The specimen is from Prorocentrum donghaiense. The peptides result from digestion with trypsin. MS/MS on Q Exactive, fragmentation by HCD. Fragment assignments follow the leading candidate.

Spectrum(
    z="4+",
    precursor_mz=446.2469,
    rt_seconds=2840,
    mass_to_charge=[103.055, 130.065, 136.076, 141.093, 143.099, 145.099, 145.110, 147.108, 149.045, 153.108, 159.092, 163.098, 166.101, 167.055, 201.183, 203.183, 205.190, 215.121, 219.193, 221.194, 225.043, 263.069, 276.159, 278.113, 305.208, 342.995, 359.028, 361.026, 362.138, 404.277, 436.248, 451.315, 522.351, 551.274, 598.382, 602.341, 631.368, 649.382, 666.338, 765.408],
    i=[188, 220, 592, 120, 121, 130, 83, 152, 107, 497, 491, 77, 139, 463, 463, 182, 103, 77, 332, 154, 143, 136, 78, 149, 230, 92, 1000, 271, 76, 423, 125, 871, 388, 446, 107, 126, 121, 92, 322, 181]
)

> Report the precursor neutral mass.
The m/z less the proton mass (1.00728), all multiplied by 4, is 1780.958 Da.

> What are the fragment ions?
451.315 y1, 136.076 immonium Y, 404.277 b1, 522.351 y2, 666.338 b3, 305.208 whole tag, 765.408 b4, 602.341 b3-CH4SO, 362.138 internal M[Oxidation]DV

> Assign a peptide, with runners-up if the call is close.
[iTRAQ8plex]-VM[Oxidation]DVYNAFAK[iTRAQ8plex], 0.99

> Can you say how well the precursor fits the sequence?
That is an error of -3.3 ppm, since the calculated m/z is 446.2484.

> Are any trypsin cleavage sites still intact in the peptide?
No missed cleavages.

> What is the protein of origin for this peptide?
Peridinin-chlorophyll a-binding protein (PCP, A0A2U8YM09), residues 319 to 328.

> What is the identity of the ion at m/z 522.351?
m/z 522.351 is assigned as y2, that is, the last 2 residues (AK), charge 1+.